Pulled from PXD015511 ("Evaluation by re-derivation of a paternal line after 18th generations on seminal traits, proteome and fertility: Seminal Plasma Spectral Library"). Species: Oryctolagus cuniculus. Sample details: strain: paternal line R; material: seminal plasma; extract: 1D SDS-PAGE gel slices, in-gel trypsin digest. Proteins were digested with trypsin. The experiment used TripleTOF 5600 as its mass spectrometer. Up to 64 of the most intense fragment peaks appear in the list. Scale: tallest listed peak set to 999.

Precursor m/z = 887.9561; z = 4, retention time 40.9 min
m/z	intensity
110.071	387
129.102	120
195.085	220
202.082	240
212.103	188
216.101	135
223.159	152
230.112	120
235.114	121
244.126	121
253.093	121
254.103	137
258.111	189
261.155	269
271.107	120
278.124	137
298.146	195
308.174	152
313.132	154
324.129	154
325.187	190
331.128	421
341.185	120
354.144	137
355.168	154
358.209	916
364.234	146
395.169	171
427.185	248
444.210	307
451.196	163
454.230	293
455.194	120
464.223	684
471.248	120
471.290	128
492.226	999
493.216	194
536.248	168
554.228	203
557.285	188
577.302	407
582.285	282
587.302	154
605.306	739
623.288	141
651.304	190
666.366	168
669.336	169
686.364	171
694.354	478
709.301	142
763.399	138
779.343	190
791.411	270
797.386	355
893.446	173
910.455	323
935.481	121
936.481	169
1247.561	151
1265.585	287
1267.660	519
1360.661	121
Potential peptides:
1. NSELIHPWSNSIISVPAEGHIPVQEQSQIPNK: 90%
Modifications: none
Formula: C157H246N44O50
Theoretical neutral mass: 3547.8059 Da
Explained intensity: 52%
Bonds covered: 12 of 31
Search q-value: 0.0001
Stretches of unproven order: N1-S2, W8-S11, I12-V15, P16-I21, P22-Q28, N31-K32
Identified fragments:
110.071	387	imm. H
129.102	120	y1-H2O
195.085	220	unknown
202.082	240	b2
212.103	188	unknown
216.101	135	unknown
223.159	152	unknown
230.112	120	unknown
235.114	121	unknown
244.126	121	y2-NH3
253.093	121	unknown
254.103	137	unknown
258.111	189	unknown
261.155	269	y2
271.107	120	unknown
278.124	137	unknown
298.146	195	unknown
308.174	152	int GHI
313.132	154	unknown
324.129	154	int EGH
325.187	190	int PVQ
331.128	421	b3
341.185	120	y3-NH3
354.144	137	unknown
355.168	154	unknown
358.209	916	y3
364.234	146	int LIH
395.169	171	int AEGH
427.185	248	b4-NH3
444.210	307	b4
451.196	163	unknown
454.230	293	int PVQE
455.194	120	unknown
464.223	684	unknown
471.248	120	unknown
471.290	128	y4
492.226	999	unknown
493.216	194	unknown
536.248	168	unknown
554.228	203	unknown
557.285	188	b5
577.302	407	y10-NH3²⁺
582.285	282	int PVQEQ
587.302	154	unknown
605.306	739	int PAEGHI
623.288	141	unknown
651.304	190	unknown
666.366	168	unknown
669.336	169	unknown
686.364	171	unknown
694.354	478	b6
709.301	142	unknown
763.399	138	unknown
779.343	190	unknown
791.411	270	b7
797.386	355	unknown
893.446	173	unknown
910.455	323	unknown
935.481	121	unknown
936.481	169	y17²⁺
1247.561	151	b11-H2O
1265.585	287	b11
1267.660	519	y11
1360.661	121	b12-H2O